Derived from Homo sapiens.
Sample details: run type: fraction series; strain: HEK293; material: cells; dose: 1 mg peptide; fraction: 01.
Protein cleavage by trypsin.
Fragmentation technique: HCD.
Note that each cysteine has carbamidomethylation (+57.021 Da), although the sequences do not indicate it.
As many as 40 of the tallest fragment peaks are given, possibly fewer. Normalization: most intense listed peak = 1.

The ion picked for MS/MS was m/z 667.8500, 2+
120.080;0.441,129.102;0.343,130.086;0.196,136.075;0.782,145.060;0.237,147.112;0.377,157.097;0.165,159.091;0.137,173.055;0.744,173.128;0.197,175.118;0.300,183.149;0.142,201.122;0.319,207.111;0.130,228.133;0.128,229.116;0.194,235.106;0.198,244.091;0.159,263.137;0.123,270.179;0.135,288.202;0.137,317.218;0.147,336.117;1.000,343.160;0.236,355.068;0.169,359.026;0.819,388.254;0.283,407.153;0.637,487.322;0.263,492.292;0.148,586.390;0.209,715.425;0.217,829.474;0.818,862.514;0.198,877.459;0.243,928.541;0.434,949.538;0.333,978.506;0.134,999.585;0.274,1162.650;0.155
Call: [Carbamyl]-EYAVNEVVAGIK
How sure: 99%
Mods: carbamylation on the N-terminus; Formula: C59H95N15O20; Theoretical neutral mass: 1333.6878 Da; Bond coverage: 10 of 11; Measured neutral mass: 1333.685 Da
What each peak is: 129.102 [y1-H2O]; 130.086 [y1-NH3]; 136.075 [Imm-Y]; 145.060 [a1]; 147.112 [y1]; 173.055 [b1]; 201.122 [int(EV-CO)]; 207.111 [int(YA-CO)]; 228.133 [int(VAG)]; 229.116 [int(EV)]; 235.106 [int(YA)]; 244.091 [int(NE)]; 270.179 [int(VVA)]; 317.218 [y3]; 336.117 [b2]; 343.160 [int(VNE)]; 388.254 [y4]; 407.153 [b3]; 487.322 [y5]; 586.390 [y6]; 715.425 [y7]; 829.474 [y8]; 928.541 [y9]; 999.585 [y10]; 1162.650 [y11]